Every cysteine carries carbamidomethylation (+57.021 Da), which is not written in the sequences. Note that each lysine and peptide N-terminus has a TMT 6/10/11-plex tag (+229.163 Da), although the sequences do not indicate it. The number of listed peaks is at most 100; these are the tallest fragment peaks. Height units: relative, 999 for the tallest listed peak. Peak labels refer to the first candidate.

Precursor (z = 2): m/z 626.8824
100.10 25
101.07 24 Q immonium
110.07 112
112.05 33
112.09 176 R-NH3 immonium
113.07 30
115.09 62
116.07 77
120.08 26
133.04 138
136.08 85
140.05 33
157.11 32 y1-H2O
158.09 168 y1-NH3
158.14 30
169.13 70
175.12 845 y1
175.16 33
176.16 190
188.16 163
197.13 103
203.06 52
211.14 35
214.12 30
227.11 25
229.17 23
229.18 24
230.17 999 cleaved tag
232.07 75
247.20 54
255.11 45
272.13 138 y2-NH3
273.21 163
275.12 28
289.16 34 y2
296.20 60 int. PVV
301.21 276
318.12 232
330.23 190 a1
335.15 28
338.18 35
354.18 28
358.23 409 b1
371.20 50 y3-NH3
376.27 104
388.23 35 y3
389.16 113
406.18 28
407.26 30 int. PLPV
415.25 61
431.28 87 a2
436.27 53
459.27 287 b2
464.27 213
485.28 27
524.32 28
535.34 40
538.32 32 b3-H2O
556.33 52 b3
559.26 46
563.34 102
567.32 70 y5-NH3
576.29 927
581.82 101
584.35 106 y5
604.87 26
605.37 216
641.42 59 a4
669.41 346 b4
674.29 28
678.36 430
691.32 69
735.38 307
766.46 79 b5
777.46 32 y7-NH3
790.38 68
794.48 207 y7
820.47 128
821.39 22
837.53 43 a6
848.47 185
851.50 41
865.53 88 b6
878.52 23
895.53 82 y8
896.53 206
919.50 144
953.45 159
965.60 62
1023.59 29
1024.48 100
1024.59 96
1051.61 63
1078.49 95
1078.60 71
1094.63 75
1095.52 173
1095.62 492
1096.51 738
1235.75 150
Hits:
#1 QTPLPVVNR - 99%
Modified residues: only the fixed ones
Elemental formula: C53[13C]4H98N15[15N]O15
Backbone bonds with an ion: 8 of 8
Taxon: Nematostella vectensis
Precursor neutral mass: 1251.750 Da

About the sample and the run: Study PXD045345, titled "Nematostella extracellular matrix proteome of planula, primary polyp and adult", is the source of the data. Sample: Nematostella vectensis. Sample conditions: material: decellularized mesoglea (extracellular matrix). Digestion enzyme: trypsin. Instrument: Q Exactive.